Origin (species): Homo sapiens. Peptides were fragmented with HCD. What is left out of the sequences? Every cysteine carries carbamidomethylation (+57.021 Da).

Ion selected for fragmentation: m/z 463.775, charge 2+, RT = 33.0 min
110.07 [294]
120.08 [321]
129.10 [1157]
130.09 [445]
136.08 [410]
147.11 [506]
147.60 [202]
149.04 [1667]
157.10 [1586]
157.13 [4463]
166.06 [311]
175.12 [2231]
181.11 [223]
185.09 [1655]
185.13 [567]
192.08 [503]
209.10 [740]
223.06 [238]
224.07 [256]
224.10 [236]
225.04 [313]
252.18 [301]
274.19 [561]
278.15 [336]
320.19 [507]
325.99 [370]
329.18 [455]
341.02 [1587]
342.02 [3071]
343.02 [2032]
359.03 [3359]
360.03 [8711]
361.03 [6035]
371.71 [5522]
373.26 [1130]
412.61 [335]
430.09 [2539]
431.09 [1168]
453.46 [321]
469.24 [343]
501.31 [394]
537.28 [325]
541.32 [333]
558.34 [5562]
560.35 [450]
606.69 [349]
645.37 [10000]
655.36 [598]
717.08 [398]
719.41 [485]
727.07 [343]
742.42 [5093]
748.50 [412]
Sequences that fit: {"ALPSGQVVR": 0.99}
Chemical formula: C40H71N13O12
Explained intensity: 47%
Backbone bonds with an ion: 7 of 8
Protein match: Cytosolic phospholipase A2 beta (PLA2G4B, P0C869)
Position in protein: 220-228
Organism: Homo sapiens
Precursor neutral mass: 925.535 Da
Order not fixed by the main ion series: A1-L2
Assignments:
110.07 [294] (?)
120.08 [321] (?)
129.10 [1157] (?)
130.09 [445] (?)
136.08 [410] (?)
147.11 [506] (?)
147.60 [202] (?)
149.04 [1667] (?)
157.10 [1586] (internal-PS-CO)
157.13 [4463] (a2)
166.06 [311] (?)
175.12 [2231] (y1)
181.11 [223] (?)
185.09 [1655] (internal-PS)
185.13 [567] (b2)
192.08 [503] (?)
209.10 [740] (?)
223.06 [238] (?)
224.07 [256] (?)
224.10 [236] (?)
225.04 [313] (?)
252.18 [301] (?)
274.19 [561] (y2)
278.15 [336] (?)
320.19 [507] (?)
325.99 [370] (?)
329.18 [455] (?)
341.02 [1587] (?)
342.02 [3071] (?)
343.02 [2032] (?)
359.03 [3359] (?)
360.03 [8711] (?)
361.03 [6035] (?)
371.71 [5522] (y7^2+)
373.26 [1130] (y3)
412.61 [335] (?)
430.09 [2539] (?)
431.09 [1168] (?)
453.46 [321] (?)
469.24 [343] (?)
501.31 [394] (y4)
537.28 [325] (?)
541.32 [333] (?)
558.34 [5562] (y5)
560.35 [450] (?)
606.69 [349] (?)
645.37 [10000] (y6)
655.36 [598] (?)
717.08 [398] (?)
719.41 [485] (?)
727.07 [343] (?)
742.42 [5093] (y7)
748.50 [412] (?)